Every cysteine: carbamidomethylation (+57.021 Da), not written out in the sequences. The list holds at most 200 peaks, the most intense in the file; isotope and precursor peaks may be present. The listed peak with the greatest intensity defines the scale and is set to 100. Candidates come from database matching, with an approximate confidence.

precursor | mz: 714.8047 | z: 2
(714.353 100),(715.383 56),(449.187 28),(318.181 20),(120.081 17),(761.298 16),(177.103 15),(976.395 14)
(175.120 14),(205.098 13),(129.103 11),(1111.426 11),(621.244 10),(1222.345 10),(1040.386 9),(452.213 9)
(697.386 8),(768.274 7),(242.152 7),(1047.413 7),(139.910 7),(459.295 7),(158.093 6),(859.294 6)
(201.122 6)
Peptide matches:
- GFIASQGM[Oxidation]GN[Deamidated]GCGR	98%
PTMs: oxidation on M8 and deamidation on N10
Formula: C56H89N19O21S2
Calculated monoisotopic mass: 1427.5922 Da
Error: +1.9 ppm
Share of listed intensity explained: 44%
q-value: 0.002
Measured neutral mass: 1427.595 Da
Order taken from the database: G1-F2, S5-G7, G9-N10, G11-G13
Interpreted peaks:
* 120.081 = imm(F)
* 158.093 = y(1)-NH3
* 175.120 = y(1)
* 177.103 = a(2)
* 205.098 = b(2)
* 318.181 = b(3)
* 449.187 = y(4)
* 621.244 = y(6)
* 761.298 = y(8)-CH4SO
* 768.274 = y(7)
* 976.395 = y(10)-CH4SO
* 1040.386 = y(10)
* 1111.426 = y(11)

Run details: This one is from Homo sapiens. Proteins were proteolysed with trypsin. Setup: Q Exactive HF, HCD.